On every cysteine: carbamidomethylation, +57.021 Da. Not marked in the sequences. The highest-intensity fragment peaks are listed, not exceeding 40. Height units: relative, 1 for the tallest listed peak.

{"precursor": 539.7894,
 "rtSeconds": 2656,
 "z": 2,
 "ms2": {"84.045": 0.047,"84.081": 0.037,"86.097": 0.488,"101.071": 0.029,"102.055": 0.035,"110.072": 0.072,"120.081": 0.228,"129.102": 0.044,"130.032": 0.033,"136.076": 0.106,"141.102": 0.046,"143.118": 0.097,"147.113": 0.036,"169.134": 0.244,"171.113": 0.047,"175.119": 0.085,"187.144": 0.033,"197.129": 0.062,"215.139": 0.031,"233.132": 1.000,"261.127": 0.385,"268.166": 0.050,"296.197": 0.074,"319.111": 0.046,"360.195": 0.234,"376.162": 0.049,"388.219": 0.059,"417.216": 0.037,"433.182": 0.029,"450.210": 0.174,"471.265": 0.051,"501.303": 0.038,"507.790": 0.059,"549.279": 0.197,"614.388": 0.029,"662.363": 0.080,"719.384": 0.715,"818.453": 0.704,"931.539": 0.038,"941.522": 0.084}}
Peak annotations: 86.097: imm(L/I), 143.118: internal GL-CO, 171.113: internal GL, 175.119: y1, 197.129: b2-CH4SO, 233.132: a2, 261.127: b2, 296.197: b3-CH4SO, 360.195: b3, 376.162: y2-NH3, 417.216: b4, 433.182: y3-NH3, 450.210: y3, 507.790: prec-CH4SO(2+), 549.279: y4, 662.363: y5, 719.384: y6, 818.453: y7, 931.539: y8
Ranked matches: {"M[Oxidation]IVGLVGW[Dioxidation]R": "90%"}
PTMs: oxidation on M1 and dioxidation on W8
Formula: C48H79N13O13S
Calculated mass: 1077.5641 Da
Precursor error: +0.1 ppm
Protein's organism: Cupriavidus necator
Measured neutral mass: 1077.564 Da
Order not fixed by the main ion series: G7-W8

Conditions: Organism of origin: Cupriavidus necator H16. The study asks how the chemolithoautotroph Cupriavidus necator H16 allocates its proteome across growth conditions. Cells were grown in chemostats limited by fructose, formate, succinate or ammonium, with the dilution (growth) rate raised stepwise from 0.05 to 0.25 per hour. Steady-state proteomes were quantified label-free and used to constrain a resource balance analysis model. Sample conditions: strain: H16 (DSM 428); genome: GCA_000009285.2; material: whole cells; setting: chemostat steady state; medium: minimal medium, ammonium limitation (fructose carbon source); dilution rate: 0.25 per hour. Proteolysis: trypsin. Instrument: Q Exactive HF; fragmentation: HCD.